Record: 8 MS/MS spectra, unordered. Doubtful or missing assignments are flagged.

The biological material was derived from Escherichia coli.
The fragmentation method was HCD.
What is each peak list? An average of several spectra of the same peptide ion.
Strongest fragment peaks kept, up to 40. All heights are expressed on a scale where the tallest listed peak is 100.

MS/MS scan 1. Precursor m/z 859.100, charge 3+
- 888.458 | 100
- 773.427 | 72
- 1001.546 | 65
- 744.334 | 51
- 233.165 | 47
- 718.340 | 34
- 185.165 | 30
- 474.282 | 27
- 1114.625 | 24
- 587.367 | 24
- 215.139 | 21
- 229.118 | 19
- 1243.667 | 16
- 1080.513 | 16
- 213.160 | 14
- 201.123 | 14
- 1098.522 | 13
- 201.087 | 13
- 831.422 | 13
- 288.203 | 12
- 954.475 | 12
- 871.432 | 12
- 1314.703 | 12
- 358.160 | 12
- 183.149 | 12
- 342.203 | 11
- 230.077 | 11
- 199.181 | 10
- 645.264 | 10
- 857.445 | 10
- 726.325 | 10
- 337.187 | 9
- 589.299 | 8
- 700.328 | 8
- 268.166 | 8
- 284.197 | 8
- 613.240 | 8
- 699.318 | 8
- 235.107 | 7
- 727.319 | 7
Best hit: LEGGC(+57.02)QVPIGSYAELIDGEIWLR, 0.99
Marked peaks:
- 888.458 | 100 = y7
- 773.427 | 72 = y6
- 1001.546 | 65 = y8
- 744.334 | 51 = b7
- 233.165 | 47 = unassigned
- 718.340 | 34 = unassigned
- 185.165 | 30 = unassigned
- 474.282 | 27 = y3
- 1114.625 | 24 = y9
- 587.367 | 24 = y4
- 215.139 | 21 = a2
- 229.118 | 19 = ID internal
- 1243.667 | 16 = y10
- 1080.513 | 16 = b11-H2O
- 213.160 | 14 = unassigned
- 201.123 | 14 = ID-CO internal
- 1098.522 | 13 = b11
- 201.087 | 13 = AE internal
- 831.422 | 13 = unassigned
- 288.203 | 12 = y2
- 954.475 | 12 = b9
- 871.432 | 12 = y7-NH3
- 1314.703 | 12 = y11
- 358.160 | 12 = unassigned
- 183.149 | 12 = unassigned
- 342.203 | 11 = LID internal
- 230.077 | 11 = unassigned
- 199.181 | 10 = unassigned
- 645.264 | 10 = b6
- 857.445 | 10 = unassigned
- 726.325 | 10 = b7-H2O
- 337.187 | 9 = unassigned
- 589.299 | 8 = PIGSYA internal
- 700.328 | 8 = unassigned
- 268.166 | 8 = PIG internal
- 284.197 | 8 = unassigned
- 613.240 | 8 = unassigned
- 699.318 | 8 = unassigned
- 235.107 | 7 = YA internal
- 727.319 | 7 = b7-H2O isotope

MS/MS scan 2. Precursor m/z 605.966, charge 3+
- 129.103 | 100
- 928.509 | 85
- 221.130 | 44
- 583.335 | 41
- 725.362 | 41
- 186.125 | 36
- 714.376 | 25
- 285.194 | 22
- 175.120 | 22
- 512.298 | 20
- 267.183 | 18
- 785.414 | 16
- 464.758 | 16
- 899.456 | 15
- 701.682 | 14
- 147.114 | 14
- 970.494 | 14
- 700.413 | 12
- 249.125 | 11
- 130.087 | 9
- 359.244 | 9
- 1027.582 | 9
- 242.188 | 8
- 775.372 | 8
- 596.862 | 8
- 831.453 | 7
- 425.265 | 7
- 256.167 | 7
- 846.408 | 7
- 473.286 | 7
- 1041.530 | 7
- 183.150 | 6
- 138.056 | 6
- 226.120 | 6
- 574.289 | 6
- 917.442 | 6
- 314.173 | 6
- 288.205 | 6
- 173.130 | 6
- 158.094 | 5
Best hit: LKAEDM(+15.99)AAANAMASHLR, 0.99
Marked peaks:
- 129.103 | 100 = unassigned
- 928.509 | 85 = unassigned
- 221.130 | 44 = unassigned
- 583.335 | 41 = y5
- 725.362 | 41 = unassigned
- 186.125 | 36 = unassigned
- 714.376 | 25 = y6
- 285.194 | 22 = unassigned
- 175.120 | 22 = y1
- 512.298 | 20 = y4
- 267.183 | 18 = unassigned
- 785.414 | 16 = y7
- 464.758 | 16 = unassigned
- 899.456 | 15 = y8
- 701.682 | 14 = unassigned
- 147.114 | 14 = unassigned
- 970.494 | 14 = y9
- 700.413 | 12 = unassigned
- 249.125 | 11 = unassigned
- 130.087 | 9 = unassigned
- 359.244 | 9 = unassigned
- 1027.582 | 9 = unassigned
- 242.188 | 8 = b2
- 775.372 | 8 = b7
- 596.862 | 8 = unassigned
- 831.453 | 7 = unassigned
- 425.265 | 7 = y3
- 256.167 | 7 = unassigned
- 846.408 | 7 = b8
- 473.286 | 7 = unassigned
- 1041.530 | 7 = y10
- 183.150 | 6 = unassigned
- 138.056 | 6 = unassigned
- 226.120 | 6 = unassigned
- 574.289 | 6 = unassigned
- 917.442 | 6 = b9
- 314.173 | 6 = unassigned
- 288.205 | 6 = y2
- 173.130 | 6 = unassigned
- 158.094 | 5 = y1-NH3

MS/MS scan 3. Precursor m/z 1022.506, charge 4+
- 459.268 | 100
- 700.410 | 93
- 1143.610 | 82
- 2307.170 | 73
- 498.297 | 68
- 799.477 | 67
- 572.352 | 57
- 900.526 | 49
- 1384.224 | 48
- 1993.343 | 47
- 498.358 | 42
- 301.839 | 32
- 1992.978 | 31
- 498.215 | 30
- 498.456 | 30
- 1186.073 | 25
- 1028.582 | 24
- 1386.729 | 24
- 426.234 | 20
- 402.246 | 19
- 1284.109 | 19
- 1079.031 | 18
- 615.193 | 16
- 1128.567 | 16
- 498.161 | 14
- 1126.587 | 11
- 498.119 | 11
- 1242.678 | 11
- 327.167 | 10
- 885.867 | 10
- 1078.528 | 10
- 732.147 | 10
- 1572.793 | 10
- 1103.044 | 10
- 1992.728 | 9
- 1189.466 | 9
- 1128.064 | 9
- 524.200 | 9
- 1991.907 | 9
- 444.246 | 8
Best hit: LADTTTVN(+0.98)GGTVHFKGEVVN(+0.98)AAC(+57.02)AVDAGSVDQTVQLGQVR, 0.90
Marked peaks:
- 459.268 | 100 = y4
- 700.410 | 93 = y6
- 1143.610 | 82 = y10
- 2307.170 | 73 = unassigned
- 498.297 | 68 = unassigned
- 799.477 | 67 = y7
- 572.352 | 57 = y5
- 900.526 | 49 = y8
- 1384.224 | 48 = unassigned
- 1993.343 | 47 = unassigned
- 498.358 | 42 = unassigned
- 301.839 | 32 = unassigned
- 1992.978 | 31 = unassigned
- 498.215 | 30 = unassigned
- 498.456 | 30 = unassigned
- 1186.073 | 25 = unassigned
- 1028.582 | 24 = y9
- 1386.729 | 24 = y13
- 426.234 | 20 = unassigned
- 402.246 | 19 = y3
- 1284.109 | 19 = unassigned
- 1079.031 | 18 = unassigned
- 615.193 | 16 = unassigned
- 1128.567 | 16 = unassigned
- 498.161 | 14 = unassigned
- 1126.587 | 11 = y10-NH3
- 498.119 | 11 = unassigned
- 1242.678 | 11 = y11
- 327.167 | 10 = unassigned
- 885.867 | 10 = unassigned
- 1078.528 | 10 = unassigned
- 732.147 | 10 = unassigned
- 1572.793 | 10 = y15
- 1103.044 | 10 = unassigned
- 1992.728 | 9 = unassigned
- 1189.466 | 9 = unassigned
- 1128.064 | 9 = unassigned
- 524.200 | 9 = unassigned
- 1991.907 | 9 = unassigned
- 444.246 | 8 = unassigned

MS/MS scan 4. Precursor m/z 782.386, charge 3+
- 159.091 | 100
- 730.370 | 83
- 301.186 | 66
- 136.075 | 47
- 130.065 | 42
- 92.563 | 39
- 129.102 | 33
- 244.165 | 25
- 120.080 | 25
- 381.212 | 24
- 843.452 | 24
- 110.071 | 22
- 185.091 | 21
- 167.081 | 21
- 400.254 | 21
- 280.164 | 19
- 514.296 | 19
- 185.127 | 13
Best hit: LAPSLTLGCGSWGGN(+0.98)SISENVGPK, 0.90
Marked peaks:
- 159.091 | 100 = immonium W
- 730.370 | 83 = y7
- 301.186 | 66 = y3
- 136.075 | 47 = unassigned
- 130.065 | 42 = unassigned
- 92.563 | 39 = unassigned
- 129.102 | 33 = y1-H2O
- 244.165 | 25 = y2
- 120.080 | 25 = unassigned
- 381.212 | 24 = unassigned
- 843.452 | 24 = y8
- 110.071 | 22 = unassigned
- 185.091 | 21 = PS internal
- 167.081 | 21 = PS-H2O internal
- 400.254 | 21 = y4
- 280.164 | 19 = unassigned
- 514.296 | 19 = y5
- 185.127 | 13 = b2

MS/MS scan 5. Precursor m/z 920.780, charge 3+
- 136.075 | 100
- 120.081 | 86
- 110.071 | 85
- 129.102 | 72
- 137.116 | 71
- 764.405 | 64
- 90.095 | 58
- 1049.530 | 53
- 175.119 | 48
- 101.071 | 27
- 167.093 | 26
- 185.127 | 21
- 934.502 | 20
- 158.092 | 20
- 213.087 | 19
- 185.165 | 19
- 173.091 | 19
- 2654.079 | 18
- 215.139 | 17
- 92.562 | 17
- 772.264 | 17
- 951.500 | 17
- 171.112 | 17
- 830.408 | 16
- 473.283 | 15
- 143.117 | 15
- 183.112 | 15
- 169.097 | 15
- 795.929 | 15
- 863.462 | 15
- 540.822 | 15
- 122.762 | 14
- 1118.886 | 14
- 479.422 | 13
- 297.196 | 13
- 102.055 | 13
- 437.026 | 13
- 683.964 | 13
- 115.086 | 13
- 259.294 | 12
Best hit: LACGEEVKAEAANGN(+0.98)GPVDAVYQAINR, 0.50; else LACGEEVKAEAAN(+0.98)GNGPVDAVYQAINR, 0.40
Marked peaks (first sequence):
- 136.075 | 100 = immonium Y
- 120.081 | 86 = unassigned
- 110.071 | 85 = unassigned
- 129.102 | 72 = unassigned
- 137.116 | 71 = unassigned
- 764.405 | 64 = y6
- 90.095 | 58 = unassigned
- 1049.530 | 53 = y9
- 175.119 | 48 = y1
- 101.071 | 27 = immonium Q
- 167.093 | 26 = unassigned
- 185.127 | 21 = b2
- 934.502 | 20 = y8
- 158.092 | 20 = y1-NH3
- 213.087 | 19 = unassigned
- 185.165 | 19 = unassigned
- 173.091 | 19 = unassigned
- 2654.079 | 18 = unassigned
- 215.139 | 17 = unassigned
- 92.562 | 17 = unassigned
- 772.264 | 17 = unassigned
- 951.500 | 17 = unassigned
- 171.112 | 17 = unassigned
- 830.408 | 16 = b8
- 473.283 | 15 = y4
- 143.117 | 15 = unassigned
- 183.112 | 15 = unassigned
- 169.097 | 15 = unassigned
- 795.929 | 15 = unassigned
- 863.462 | 15 = y7
- 540.822 | 15 = unassigned
- 122.762 | 14 = unassigned
- 1118.886 | 14 = unassigned
- 479.422 | 13 = unassigned
- 297.196 | 13 = unassigned
- 102.055 | 13 = immonium E
- 437.026 | 13 = unassigned
- 683.964 | 13 = unassigned
- 115.086 | 13 = unassigned
- 259.294 | 12 = unassigned

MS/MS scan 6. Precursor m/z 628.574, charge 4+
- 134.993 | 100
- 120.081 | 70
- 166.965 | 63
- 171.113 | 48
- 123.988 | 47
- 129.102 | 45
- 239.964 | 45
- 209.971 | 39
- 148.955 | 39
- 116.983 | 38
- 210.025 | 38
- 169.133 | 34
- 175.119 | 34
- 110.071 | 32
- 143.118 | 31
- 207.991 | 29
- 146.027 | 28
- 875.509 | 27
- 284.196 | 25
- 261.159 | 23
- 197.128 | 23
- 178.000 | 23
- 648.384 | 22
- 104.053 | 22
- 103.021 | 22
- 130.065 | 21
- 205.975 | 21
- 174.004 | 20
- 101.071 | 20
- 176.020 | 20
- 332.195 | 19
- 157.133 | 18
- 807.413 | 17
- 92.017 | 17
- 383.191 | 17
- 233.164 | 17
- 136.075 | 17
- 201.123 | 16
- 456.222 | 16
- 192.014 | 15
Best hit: LFAIMQLPVADINAQN(+0.98)AIMHDGK, 0.30; else LFAIMQLPVADIN(+0.98)AQNAIMHDGK, 0.30
Marked peaks (first sequence):
- 134.993 | 100 = unassigned
- 120.081 | 70 = immonium F
- 166.965 | 63 = unassigned
- 171.113 | 48 = unassigned
- 123.988 | 47 = unassigned
- 129.102 | 45 = y1-H2O
- 239.964 | 45 = unassigned
- 209.971 | 39 = unassigned
- 148.955 | 39 = unassigned
- 116.983 | 38 = unassigned
- 210.025 | 38 = unassigned
- 169.133 | 34 = unassigned
- 175.119 | 34 = unassigned
- 110.071 | 32 = immonium H
- 143.118 | 31 = unassigned
- 207.991 | 29 = unassigned
- 146.027 | 28 = unassigned
- 875.509 | 27 = unassigned
- 284.196 | 25 = unassigned
- 261.159 | 23 = b2
- 197.128 | 23 = unassigned
- 178.000 | 23 = unassigned
- 648.384 | 22 = unassigned
- 104.053 | 22 = immonium M
- 103.021 | 22 = unassigned
- 130.065 | 21 = unassigned
- 205.975 | 21 = unassigned
- 174.004 | 20 = unassigned
- 101.071 | 20 = immonium Q
- 176.020 | 20 = unassigned
- 332.195 | 19 = b3
- 157.133 | 18 = unassigned
- 807.413 | 17 = unassigned
- 92.017 | 17 = unassigned
- 383.191 | 17 = unassigned
- 233.164 | 17 = a2
- 136.075 | 17 = unassigned
- 201.123 | 16 = unassigned
- 456.222 | 16 = y4
- 192.014 | 15 = unassigned

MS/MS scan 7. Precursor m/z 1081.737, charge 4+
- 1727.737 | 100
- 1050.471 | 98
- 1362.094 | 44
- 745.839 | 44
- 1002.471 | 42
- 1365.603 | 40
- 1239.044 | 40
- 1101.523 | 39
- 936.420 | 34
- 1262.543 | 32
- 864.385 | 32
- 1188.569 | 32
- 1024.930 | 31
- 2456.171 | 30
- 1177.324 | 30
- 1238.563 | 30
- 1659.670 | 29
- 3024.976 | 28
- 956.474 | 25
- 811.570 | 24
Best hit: KMYAEQGGANPDQVLNMTWNYAIPHEPSSEEVAMESN(+0.98)GK, 0.35; else KMYAEQGGANPDQVLNMTWN(+0.98)YAIPHEPSSEEVAMESNGK, 0.15; else KMYAEQGGANPDQVLN(+0.98)MTWNYAIPHEPSSEEVAMESNGK, 0.10
Marked peaks (first sequence):
- 1727.737 | 100 = unassigned
- 1050.471 | 98 = b10
- 1362.094 | 44 = unassigned
- 745.839 | 44 = unassigned
- 1002.471 | 42 = unassigned
- 1365.603 | 40 = y13
- 1239.044 | 40 = y22^2+
- 1101.523 | 39 = unassigned
- 936.420 | 34 = b9
- 1262.543 | 32 = b12
- 864.385 | 32 = unassigned
- 1188.569 | 32 = unassigned
- 1024.930 | 31 = unassigned
- 2456.171 | 30 = unassigned
- 1177.324 | 30 = unassigned
- 1238.563 | 30 = unassigned
- 1659.670 | 29 = unassigned
- 3024.976 | 28 = unassigned
- 956.474 | 25 = unassigned
- 811.570 | 24 = unassigned

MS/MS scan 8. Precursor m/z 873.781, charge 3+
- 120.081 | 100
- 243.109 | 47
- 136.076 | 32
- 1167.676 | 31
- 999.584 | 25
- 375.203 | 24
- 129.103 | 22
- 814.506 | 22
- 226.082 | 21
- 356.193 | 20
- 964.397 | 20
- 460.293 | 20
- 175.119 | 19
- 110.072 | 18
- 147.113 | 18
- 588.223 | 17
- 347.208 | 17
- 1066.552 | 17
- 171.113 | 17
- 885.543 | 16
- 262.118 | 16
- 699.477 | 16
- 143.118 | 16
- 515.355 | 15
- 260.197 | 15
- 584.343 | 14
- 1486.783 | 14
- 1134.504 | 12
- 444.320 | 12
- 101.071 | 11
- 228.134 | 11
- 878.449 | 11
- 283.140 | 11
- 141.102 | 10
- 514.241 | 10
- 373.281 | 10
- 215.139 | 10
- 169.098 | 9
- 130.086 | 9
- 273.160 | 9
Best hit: LGFGIYN(+0.98)VHMGFDPANADALAALLK, 0.99
Marked peaks:
- 120.081 | 100 = immonium F
- 243.109 | 47 = unassigned
- 136.076 | 32 = immonium Y
- 1167.676 | 31 = y12
- 999.584 | 25 = y10
- 375.203 | 24 = b4
- 129.103 | 22 = y1-H2O
- 814.506 | 22 = y8
- 226.082 | 21 = unassigned
- 356.193 | 20 = unassigned
- 964.397 | 20 = unassigned
- 460.293 | 20 = unassigned
- 175.119 | 19 = unassigned
- 110.072 | 18 = immonium H
- 147.113 | 18 = y1
- 588.223 | 17 = unassigned
- 347.208 | 17 = a4
- 1066.552 | 17 = unassigned
- 171.113 | 17 = b2
- 885.543 | 16 = y9
- 262.118 | 16 = GFG internal
- 699.477 | 16 = y7
- 143.118 | 16 = a2
- 515.355 | 15 = y5
- 260.197 | 15 = y2
- 584.343 | 14 = y12^2+
- 1486.783 | 14 = y15
- 1134.504 | 12 = unassigned
- 444.320 | 12 = y4
- 101.071 | 11 = unassigned
- 228.134 | 11 = unassigned
- 878.449 | 11 = unassigned
- 283.140 | 11 = PAN internal
- 141.102 | 10 = PA-CO internal
- 514.241 | 10 = unassigned
- 373.281 | 10 = y3
- 215.139 | 10 = unassigned
- 169.098 | 9 = PA internal
- 130.086 | 9 = y1-NH3
- 273.160 | 9 = unassigned